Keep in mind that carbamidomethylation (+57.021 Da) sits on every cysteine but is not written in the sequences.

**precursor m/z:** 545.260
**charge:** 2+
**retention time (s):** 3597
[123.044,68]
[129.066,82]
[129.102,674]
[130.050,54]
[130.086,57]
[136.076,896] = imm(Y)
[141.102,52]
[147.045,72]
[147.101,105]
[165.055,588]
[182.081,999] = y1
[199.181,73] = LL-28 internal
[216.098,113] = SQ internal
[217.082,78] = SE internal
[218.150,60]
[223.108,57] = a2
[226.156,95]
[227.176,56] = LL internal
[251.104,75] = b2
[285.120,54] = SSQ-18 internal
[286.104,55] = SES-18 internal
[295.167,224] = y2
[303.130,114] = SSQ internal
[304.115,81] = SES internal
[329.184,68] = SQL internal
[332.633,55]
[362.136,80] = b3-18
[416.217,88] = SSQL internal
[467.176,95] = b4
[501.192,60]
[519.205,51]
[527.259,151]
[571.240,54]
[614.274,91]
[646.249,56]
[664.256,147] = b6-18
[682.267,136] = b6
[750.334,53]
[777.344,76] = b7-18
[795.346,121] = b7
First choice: YSESSQLLY (99%)
Elemental formula: C49H72N10O18
Explained intensity: 60%
Bond coverage: 5 of 8
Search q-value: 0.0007
Protein's organism: Homo sapiens
Neutral mass: 1088.505 Da
Residues whose order the peaks leave open: Y1-S2, E3-S4, S5-Q6

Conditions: Organism: Homo sapiens. The study asks how the H3K27M histone mutation shapes HLA class I peptide presentation in paediatric diffuse midline glioma. Patient-derived H3K27M-mutant cell lines and isogenic lines with the mutant allele knocked out were profiled by immunopeptidomics, basal and after IFN-gamma stimulation. This subset holds the untreated BT245 parental and knockout samples, each as two acetonitrile fraction pools. Note that the peptides were measured with no protease digestion. The peptide ions were fragmented by HCD; the mass spectrometer was Orbitrap Exploris 480.